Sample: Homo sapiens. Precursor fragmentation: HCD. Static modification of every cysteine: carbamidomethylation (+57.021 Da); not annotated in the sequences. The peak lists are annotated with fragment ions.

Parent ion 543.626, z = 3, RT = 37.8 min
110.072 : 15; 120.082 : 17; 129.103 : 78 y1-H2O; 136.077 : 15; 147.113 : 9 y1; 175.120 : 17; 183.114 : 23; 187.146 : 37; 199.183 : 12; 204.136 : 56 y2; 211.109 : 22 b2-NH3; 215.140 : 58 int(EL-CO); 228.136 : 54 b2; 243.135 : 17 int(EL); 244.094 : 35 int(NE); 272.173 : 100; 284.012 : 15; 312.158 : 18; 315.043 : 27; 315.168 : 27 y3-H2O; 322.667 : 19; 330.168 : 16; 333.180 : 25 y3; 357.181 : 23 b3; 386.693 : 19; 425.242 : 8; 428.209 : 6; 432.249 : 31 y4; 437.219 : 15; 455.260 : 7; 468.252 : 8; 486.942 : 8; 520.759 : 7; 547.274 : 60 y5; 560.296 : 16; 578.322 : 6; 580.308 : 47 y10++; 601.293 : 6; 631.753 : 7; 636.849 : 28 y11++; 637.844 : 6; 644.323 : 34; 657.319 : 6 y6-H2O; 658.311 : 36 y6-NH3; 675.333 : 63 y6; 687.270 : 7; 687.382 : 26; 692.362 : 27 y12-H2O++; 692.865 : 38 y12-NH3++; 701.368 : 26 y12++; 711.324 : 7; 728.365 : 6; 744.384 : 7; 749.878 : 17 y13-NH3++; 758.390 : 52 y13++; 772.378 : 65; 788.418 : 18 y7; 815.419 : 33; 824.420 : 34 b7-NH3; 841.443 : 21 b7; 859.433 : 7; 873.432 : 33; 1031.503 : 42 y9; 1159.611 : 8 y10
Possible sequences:
* LNELKDQIQDVEGK - 99%
Mods: none; Calculated mass: 1627.8417 Da; Explained intensity: 59%; Backbone bonds with an ion: 12 of 13; Protein's organism: Homo sapiens; Residues whose order the peaks leave open: D6-Q7